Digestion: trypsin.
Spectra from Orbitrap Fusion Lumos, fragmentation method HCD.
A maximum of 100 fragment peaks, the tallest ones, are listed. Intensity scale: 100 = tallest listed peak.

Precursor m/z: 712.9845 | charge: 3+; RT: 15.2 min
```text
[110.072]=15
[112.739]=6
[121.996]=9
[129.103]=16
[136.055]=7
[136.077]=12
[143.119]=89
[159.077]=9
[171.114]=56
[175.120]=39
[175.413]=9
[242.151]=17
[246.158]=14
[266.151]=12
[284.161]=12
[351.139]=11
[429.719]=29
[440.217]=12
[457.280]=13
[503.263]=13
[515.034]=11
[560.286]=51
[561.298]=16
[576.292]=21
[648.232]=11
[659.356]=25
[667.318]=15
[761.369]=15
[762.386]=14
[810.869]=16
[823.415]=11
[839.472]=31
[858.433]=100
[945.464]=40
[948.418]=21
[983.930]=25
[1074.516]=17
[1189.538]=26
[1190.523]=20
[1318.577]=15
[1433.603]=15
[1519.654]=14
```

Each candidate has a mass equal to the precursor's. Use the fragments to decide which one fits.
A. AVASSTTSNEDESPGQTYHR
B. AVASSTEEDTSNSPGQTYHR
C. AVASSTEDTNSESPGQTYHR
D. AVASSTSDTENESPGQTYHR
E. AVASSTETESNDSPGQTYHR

A
Counting the matched b and y ions gives 15 for A, 11 for B, 12 for C, 12 for D and 11 for E.

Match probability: 0.99
Annotated peaks: 110.072 is Imm-H | 136.077 is Imm-Y | 143.119 is a2 | 159.077 is int. AS | 171.114 is b2 | 175.120 is y1 | 242.151 is b3 | 429.719 is y7(2+) | 576.292 is y4 | 761.369 is y6 | 810.869 is y14(2+) | 858.433 is y7 | 945.464 is y8 | 948.418 is b10 | 983.930 is y18(2+) | 1074.516 is y9 | 1189.538 is y10 | 1318.577 is y11 | 1433.603 is b15 | 1519.654 is y13